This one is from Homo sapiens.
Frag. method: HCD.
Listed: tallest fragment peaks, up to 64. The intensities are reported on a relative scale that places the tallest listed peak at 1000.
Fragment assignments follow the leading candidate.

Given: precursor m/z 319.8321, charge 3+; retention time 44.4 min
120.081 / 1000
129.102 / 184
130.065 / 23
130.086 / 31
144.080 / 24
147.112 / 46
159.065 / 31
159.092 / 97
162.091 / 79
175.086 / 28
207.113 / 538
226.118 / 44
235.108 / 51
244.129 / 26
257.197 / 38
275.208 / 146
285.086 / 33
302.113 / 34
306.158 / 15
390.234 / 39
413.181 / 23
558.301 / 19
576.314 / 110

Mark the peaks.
[(147.112, "y1 +K"), (275.208, "y2 +K"), (390.234, "y3 +D"), (576.314, "y4 +W"), (235.108, "b2 +FS"), (129.102, "y1-H2O"), (130.086, "y1-NH3"), (257.197, "y2-H2O"), (558.301, "y4-H2O"), (207.113, "a2"), (244.129, "int(DK)"), (302.113, "int(WD)"), (120.081, "immonium F"), (159.092, "immonium W")]

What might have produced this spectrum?
FSFWDKK
Probability: 99%
Other candidates: none

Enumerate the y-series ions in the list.
y1, y2, y3 and y4.

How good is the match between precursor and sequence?
m/z (calc) = 319.8325; error = -1.2 ppm.

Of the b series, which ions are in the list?
b2.

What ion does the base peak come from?
The ion at m/z 120.081 is immonium F, corresponding to the immonium ion of phenylalanine.